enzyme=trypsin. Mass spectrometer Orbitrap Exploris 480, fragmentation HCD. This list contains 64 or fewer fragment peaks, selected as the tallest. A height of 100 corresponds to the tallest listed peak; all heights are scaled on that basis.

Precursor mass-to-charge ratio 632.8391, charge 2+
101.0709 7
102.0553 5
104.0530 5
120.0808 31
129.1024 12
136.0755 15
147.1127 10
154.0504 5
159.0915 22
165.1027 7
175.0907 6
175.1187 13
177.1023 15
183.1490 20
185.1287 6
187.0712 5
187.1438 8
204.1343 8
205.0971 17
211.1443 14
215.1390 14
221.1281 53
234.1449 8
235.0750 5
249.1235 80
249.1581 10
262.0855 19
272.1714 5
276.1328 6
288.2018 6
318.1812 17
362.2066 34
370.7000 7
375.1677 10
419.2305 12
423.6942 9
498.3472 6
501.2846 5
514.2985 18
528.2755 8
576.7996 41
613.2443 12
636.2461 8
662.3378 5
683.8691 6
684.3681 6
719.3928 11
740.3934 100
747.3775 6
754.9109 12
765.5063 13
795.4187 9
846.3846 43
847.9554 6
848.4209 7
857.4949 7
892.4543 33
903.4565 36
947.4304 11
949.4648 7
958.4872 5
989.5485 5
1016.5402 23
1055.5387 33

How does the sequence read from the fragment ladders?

Taking the precursor at m/z 632.8391 with its charge of 2+, we get a neutral mass of 1263.664 Da.

Reading the y ions from the C-terminus, with water plus a proton (19.018) as the start:
y1 175.1187: +156.1009 = R
y2 288.2018: +113.0831 = L/I
y4 514.2985: +226.0967 = a gap that may be E + P (this step gives no order)
y6 740.3934: +226.0949 = a gap that may be E + P (this step gives no order)
y7 903.4565: +163.0631 = Y
y8 1016.5402: +113.0837 = L/I
From the last y ion to the whole peptide (MH+): 248.13 = a gap that may be F + T (this step gives no order)

b series, N-terminal residue first, counted from a proton (1.007):
b2 249.1235: +248.1162 = a gap that may be F + T (this step gives no order)
b3 362.2066: +113.0831 = L/I
b 848.4209: +486.2143 = a gap of unknown composition
From the final b ion to the whole peptide (MH+ minus water): 398.24 = a gap of unknown composition

b 848.4209 plus y 514.2985 differs from the neutral mass plus two protons by 97.04 = P
b 848.4209 plus y 288.2018 differs from the neutral mass plus two protons by 129.06 = E

So far the sequence reads (248.1162 Da)LY(226.0949 Da)PELR, with masses in place of the unread parts. Each L may be isoleucine.

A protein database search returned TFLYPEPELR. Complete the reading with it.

TF weighs 248.116, for the gap of 248.1162.
PE weighs 226.095, for the gap of 226.0949.
Peptide mass: 1263.650 Da (calculated).

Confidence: high, 90%
Fragment annotation: 102.0553: Imm-E | 120.0808: Imm-F | 136.0755: Imm-Y | 175.1187: y1 | 221.1281: a2 | 249.1235: b2 | 288.2018: y2 | 362.2066: b3 | 370.7000: y6^2 | 514.2985: y4 | 740.3934: y6 | 848.4209: b7 | 903.4565: y7 | 1016.5402: y8
Probable second peptide in the scan: IPPYYDSLIGK (2+, m/z 633.34): 147.1127: y1 | 204.1343: y2 | 211.1443: b2 | 795.4187: y7 | 949.4648: b8 | 958.4872: y8 | 1055.5387: y9